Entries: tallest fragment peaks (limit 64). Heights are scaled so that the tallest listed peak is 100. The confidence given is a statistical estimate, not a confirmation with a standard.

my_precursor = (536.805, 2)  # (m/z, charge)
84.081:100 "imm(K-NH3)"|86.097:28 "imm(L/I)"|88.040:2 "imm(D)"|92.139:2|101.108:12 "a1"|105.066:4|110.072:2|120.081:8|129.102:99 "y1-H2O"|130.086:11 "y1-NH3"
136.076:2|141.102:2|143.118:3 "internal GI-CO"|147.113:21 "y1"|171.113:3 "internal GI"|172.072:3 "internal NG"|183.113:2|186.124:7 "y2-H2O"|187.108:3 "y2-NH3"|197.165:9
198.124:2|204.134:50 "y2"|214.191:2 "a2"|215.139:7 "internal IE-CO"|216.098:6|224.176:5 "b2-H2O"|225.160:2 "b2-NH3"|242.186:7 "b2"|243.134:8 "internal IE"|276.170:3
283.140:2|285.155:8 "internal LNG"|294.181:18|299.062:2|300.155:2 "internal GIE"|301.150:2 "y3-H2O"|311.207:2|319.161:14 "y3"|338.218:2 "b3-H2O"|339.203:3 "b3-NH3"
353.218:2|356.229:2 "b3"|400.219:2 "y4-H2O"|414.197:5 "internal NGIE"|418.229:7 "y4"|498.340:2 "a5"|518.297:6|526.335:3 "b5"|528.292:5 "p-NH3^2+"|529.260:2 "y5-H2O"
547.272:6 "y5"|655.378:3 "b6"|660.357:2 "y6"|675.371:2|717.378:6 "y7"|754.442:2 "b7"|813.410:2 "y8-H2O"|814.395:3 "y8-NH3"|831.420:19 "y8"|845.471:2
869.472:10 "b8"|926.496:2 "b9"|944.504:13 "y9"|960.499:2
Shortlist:
* KLNGIEVDGK, probability 99%
Formula: C46H81N13O16
Theoretical neutral mass: 1071.5924 Da
Share of listed intensity explained: 87%
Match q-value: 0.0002
Taxon: Acetivibrio thermocellus
Measured neutral mass: 1071.595 Da
Order taken from the database: none

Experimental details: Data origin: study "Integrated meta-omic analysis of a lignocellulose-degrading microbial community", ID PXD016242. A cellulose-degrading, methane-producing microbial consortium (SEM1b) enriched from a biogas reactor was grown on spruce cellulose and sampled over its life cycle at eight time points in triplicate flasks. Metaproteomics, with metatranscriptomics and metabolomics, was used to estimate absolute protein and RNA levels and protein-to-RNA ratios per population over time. Sample conditions: organism: SEM1b microbial consortium (Ruminiclostridium thermocellum, Coprothermobacter proteolyticus, Methanothermobacter thermautotrophicus and others); material: cells from culture; medium: spruce cellulose medium; time: 23 h. Proteins were subjected to digestion with trypsin. The measurements used Q Exactive as the mass spectrometer and HCD for fragmentation.